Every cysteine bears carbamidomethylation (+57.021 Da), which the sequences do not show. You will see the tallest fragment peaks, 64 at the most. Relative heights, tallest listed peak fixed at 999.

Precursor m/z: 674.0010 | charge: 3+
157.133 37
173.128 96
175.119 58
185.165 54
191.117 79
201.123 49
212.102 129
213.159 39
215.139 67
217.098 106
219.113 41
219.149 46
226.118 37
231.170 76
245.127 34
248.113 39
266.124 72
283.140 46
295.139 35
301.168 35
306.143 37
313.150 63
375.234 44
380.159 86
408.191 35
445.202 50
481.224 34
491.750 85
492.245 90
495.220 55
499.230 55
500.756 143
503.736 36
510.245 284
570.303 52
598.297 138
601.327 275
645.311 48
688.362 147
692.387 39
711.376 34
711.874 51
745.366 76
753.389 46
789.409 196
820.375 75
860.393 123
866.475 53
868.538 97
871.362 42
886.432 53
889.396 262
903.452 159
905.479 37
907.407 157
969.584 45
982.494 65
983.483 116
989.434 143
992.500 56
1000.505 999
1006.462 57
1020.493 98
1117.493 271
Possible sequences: {"HGAPFYFSLPNTSPEISR": "firm, 99%"}
Mods: none; Error: -1.9 ppm; Intensity explained: 63%; Bonds covered: 11 of 17; Source protein: Desmocollin-3 (DSC3, Q14574); Precursor neutral mass: 2018.981 Da; Residues the ladder does not order: H1-A3, P4-F5, Y6-F7, P14-E15, I16-S17
Peaks accounted for: 173.128 SL-CO internal; 175.119 y1+; 201.123 SL internal; 212.102 PN internal; 226.118 GAP internal; 245.127 y2-NH3+; 248.113 b3-H2O+; 266.124 b3+; 295.139 PNT-H2O internal; 301.168 y5++; 313.150 PNT internal; 375.234 y3+; 408.191 PFY internal; 445.202 b8-H2O++; 491.750 y9-H2O++; 500.756 y9++; 510.245 b5+; 601.327 y5+; 688.362 y6+; 789.409 y7+; 820.375 b7+; 886.432 y8-NH3+; 889.396 b8-H2O+; 903.452 y8+; 907.407 b8+; 982.494 y9-H2O+; 983.483 y9-NH3+; 992.500 a9+; 1000.505 y9+; 1020.493 b9+

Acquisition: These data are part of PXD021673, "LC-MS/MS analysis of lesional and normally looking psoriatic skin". This one is from Homo sapiens. Punch biopsies homogenised in liquid nitrogen, SDC lysis with TCEP/chloroacetamide, trypsin digestion, SDB-RPS StageTip cleanup; nano-LC on C18 column (55 min gradient), Q Exactive Plus DDA with HCD, label-free MaxQuant quantification. Conditions of this sample: material: healthy skin; clinical group: healthy volunteer. The proteins were cleaved with trypsin. Fragmentation was carried out by HCD.